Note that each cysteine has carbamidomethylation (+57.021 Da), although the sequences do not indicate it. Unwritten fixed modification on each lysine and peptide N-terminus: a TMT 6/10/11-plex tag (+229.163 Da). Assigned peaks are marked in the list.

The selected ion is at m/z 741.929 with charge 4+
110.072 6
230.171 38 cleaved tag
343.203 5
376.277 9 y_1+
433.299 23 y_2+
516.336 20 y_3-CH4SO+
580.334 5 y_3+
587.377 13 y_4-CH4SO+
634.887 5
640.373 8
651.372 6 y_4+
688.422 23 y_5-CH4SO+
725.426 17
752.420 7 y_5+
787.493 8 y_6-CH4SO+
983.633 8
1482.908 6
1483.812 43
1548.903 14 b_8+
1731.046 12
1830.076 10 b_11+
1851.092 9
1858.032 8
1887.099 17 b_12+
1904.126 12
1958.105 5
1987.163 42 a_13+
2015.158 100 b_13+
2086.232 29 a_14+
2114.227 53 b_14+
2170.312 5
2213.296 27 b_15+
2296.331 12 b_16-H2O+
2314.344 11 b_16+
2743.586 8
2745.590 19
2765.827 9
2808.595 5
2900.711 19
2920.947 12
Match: GVCGACKKPIAGQVVTAM(ox)GK, 0.99
Calculated monoisotopic mass: 2963.6894 Da
Matched intensity: 68%
Bond coverage: 10 of 19
Protein: Paxillin (PXN, P49023)
Protein positions: 356-375
Organism: Homo sapiens
Measured neutral mass: 2963.687 Da

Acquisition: The sample derives from Homo sapiens. Sample conditions: strain: iPSC line with NKX2-1 GFP and SFTPC tdTomato reporters; material: iPSC-derived alveolar epithelial type 2 cells; genotype: doxycycline-inducible KRAS G12D in AAVS1; extract: whole proteome; tmt mix: doxycycline vs vehicle. The digest was prepared with trypsin. Acquisition instrument: Q Exactive HF-X. The software merged each recognised isotope cluster into one peak at charge 1.